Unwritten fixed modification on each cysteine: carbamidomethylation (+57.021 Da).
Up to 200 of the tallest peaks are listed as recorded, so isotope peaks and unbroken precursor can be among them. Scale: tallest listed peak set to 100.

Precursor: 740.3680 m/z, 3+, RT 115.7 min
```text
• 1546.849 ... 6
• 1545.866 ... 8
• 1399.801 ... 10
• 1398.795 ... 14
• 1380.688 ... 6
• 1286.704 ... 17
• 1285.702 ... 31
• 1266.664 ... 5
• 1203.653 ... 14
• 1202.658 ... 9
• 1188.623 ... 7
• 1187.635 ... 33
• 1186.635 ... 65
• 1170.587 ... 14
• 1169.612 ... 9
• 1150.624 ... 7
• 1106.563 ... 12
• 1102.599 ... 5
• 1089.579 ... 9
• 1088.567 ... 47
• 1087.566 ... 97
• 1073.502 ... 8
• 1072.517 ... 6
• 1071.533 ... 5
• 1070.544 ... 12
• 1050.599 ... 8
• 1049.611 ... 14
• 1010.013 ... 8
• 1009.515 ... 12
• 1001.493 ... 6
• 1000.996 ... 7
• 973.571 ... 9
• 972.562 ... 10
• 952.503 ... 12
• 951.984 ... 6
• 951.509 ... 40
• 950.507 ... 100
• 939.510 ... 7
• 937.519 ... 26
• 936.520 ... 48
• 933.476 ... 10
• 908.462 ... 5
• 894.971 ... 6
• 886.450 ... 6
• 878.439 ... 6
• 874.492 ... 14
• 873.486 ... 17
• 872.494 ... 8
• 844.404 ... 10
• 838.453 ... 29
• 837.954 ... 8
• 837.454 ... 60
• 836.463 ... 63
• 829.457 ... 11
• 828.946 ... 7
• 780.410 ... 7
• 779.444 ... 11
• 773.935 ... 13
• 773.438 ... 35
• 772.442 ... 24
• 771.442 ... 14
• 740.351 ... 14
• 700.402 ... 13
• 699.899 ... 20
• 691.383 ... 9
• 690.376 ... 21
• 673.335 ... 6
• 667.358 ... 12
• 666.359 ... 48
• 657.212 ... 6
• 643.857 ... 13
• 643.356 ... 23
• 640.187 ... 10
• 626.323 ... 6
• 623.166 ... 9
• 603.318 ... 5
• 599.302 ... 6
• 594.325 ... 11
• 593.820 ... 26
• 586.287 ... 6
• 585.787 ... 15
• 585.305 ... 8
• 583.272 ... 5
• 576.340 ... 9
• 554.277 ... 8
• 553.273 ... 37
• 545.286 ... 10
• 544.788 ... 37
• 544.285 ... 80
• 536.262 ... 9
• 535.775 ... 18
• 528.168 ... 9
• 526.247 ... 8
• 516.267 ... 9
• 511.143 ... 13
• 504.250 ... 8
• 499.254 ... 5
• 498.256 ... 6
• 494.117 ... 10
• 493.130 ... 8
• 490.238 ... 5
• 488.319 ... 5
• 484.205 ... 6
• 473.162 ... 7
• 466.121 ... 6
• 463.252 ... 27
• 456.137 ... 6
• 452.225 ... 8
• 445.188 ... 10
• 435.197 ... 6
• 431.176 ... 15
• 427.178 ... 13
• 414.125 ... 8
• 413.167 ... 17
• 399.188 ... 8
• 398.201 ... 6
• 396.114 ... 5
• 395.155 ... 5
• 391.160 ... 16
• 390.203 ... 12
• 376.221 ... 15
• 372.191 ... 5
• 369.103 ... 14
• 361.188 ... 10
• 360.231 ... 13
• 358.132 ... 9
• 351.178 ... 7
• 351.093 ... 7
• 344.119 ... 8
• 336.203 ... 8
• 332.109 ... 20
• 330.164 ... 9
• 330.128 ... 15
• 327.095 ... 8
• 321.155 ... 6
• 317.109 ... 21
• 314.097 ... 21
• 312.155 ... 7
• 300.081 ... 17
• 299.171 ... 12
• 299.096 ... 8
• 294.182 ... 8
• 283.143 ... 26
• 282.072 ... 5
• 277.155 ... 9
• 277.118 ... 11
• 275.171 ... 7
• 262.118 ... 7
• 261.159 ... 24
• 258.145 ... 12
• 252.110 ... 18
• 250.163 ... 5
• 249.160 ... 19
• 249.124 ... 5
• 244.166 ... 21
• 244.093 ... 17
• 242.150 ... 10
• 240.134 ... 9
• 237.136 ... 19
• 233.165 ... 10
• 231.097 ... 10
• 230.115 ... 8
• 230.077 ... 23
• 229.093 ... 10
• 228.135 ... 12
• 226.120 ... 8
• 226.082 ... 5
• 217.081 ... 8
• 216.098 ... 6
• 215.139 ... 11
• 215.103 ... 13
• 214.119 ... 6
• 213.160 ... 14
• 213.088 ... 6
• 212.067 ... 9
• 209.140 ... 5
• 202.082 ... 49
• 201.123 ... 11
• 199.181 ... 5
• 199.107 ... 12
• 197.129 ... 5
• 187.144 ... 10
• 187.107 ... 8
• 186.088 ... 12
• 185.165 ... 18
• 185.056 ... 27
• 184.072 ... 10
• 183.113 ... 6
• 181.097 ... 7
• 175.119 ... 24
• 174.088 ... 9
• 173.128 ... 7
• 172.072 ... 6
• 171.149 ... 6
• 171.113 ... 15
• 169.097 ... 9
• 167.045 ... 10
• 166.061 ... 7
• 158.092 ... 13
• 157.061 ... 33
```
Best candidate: SNDNNEFLVVHNGIITNYR
Match confidence: 99%
Mods: none
Molecular formula: C96H147N29O32
Error: +2.5 ppm
Share of listed intensity explained: 55%
Bond coverage: 15 of 18
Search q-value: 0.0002
Protein match: glutamine--fructose-6-phosphate transaminase (isomerizing) (gfat-2, Q19699)
Residues: 111-129
Observed mass: 2218.082 Da
Matched peaks:
y1	175.119
y3	452.225
y4	553.273
y5	666.359
y6	779.444
y7	836.463
y8	950.507
y9	1087.566
y9++	544.285
y10	1186.635
y10++	593.820
y11	1285.702
y11++	643.356
y12	1398.795
y12++	699.899
y13	1545.866
y13++	773.438
y15++	894.971
y17++	1009.515
b2	202.082
b3	317.109
y1-NH3	158.092
y2-NH3	321.155
y3-NH3	435.197
y8-NH3	933.476
y9-NH3	1070.544
y9-NH3++	535.775
y10-NH3	1169.612
y10-NH3++	585.305
y14-H2O++	828.946
y17-NH3++	1000.996
b2-H2O	184.072
b2-NH3	185.056
b3-H2O	299.096
b3-NH3	300.081
b4-NH3	414.125
b5-NH3	528.168
b6-NH3	657.212
a2	174.088
GI internal	171.113
NG internal	172.072
LV-CO internal	185.165
IT-CO internal	187.144
IT-H2O internal	197.129
VH-CO internal	209.140
LV internal	213.160
IT internal	215.139
TN internal	216.098
NE-H2O internal	226.082
NN internal	229.093
ND internal	230.077
FL-CO internal	233.165
VH internal	237.136
NE internal	244.093
EF-CO internal	249.124
HN internal	252.110
FL internal	261.159
EF internal	277.118
VVH internal	336.203
NDN internal	344.119
VHN internal	351.178
FLV internal	360.231
EFL-H2O internal	372.191
EFL internal	390.203
NEF internal	391.160
DNNE internal	473.162
NEFL internal	504.250
y9++ isotope	544.788
y9++ 2nd isotope	545.286
y4 isotope	554.277
y10++ isotope	594.325
y11++ isotope	643.857
y5 isotope	667.358
y12++ isotope	700.402
y13++ isotope	773.935
y8 isotope	951.509
y17-NH3++ isotope	1001.493
y17++ isotope	1010.013
y9 isotope	1088.567
y9 2nd isotope	1089.579
y10 isotope	1187.635
y11 isotope	1286.704
y12 isotope	1399.801

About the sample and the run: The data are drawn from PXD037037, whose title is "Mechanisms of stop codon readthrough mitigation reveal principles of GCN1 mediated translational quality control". The study covers Caenorhabditis elegans and Homo sapiens. Proteins were cut into peptides with trypsin. Spectra from Q Exactive HF, fragmentation method HCD.